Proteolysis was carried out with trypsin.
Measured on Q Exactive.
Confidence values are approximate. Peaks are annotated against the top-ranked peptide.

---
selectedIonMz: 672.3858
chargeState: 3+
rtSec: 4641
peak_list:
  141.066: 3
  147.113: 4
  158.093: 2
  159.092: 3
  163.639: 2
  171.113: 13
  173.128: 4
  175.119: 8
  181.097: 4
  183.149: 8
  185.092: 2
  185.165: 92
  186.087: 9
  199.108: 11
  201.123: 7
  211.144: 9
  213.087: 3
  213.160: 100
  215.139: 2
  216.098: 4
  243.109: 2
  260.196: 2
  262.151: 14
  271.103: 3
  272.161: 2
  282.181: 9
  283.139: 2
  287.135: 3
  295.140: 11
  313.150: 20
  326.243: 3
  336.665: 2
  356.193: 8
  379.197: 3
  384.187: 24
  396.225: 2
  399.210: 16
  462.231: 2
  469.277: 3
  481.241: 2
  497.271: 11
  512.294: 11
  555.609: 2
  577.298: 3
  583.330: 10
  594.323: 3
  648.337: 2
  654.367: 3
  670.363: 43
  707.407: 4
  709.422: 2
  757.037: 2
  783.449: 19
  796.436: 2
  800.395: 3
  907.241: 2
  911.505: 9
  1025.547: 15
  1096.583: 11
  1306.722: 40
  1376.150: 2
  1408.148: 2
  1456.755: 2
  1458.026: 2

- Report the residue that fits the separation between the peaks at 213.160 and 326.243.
  The gap amounts to 113.083; the matching residue is leucine or isoleucine (L/I) at residue mass 113.084.

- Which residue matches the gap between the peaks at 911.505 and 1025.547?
  The residue matching the gap of 114.042 is asparagine (N), residue mass 114.043.

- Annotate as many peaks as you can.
  y_1 +R at 175.119, y_2 +S at 262.151, y_3 +H at 399.210, y_4 +L at 512.294, y_5 +A at 583.330, y_6 +S at 670.363, y_7 +L at 783.449, y_8 +Q at 911.505, y_9 +N at 1025.547, y_10 +A at 1096.583, y_12 +PL at 1306.722, b_2 +IV at 213.160, b_3 +L at 326.243, b_7 at 709.422, y_1-17 at 158.093, a_2 at 185.165, int PT-28 at 171.113, int LS-28 at 173.128, int PT-18 at 181.097, int LP-28 at 183.149, int NA at 186.087, int PT at 199.108, int LS at 201.123, int LP at 211.144, int TN at 216.098, int NQ at 243.109, int LSA at 272.161, int APL at 282.181, int NAP at 283.139, int TNA at 287.135, int PTN-18 at 295.140, int PTN at 313.150, int NQL at 356.193, int PTNA at 384.187, int NAPL at 396.225, int PTNAP at 481.241, int PTNAPL at 594.323

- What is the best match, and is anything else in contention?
  IVLPTNAPLANQLSALHSR
Certainty: high
Runners-up: none

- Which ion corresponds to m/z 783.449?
  The peak at m/z 783.449 is y_7: the last 7 residues (LSALHSR), charge 1+.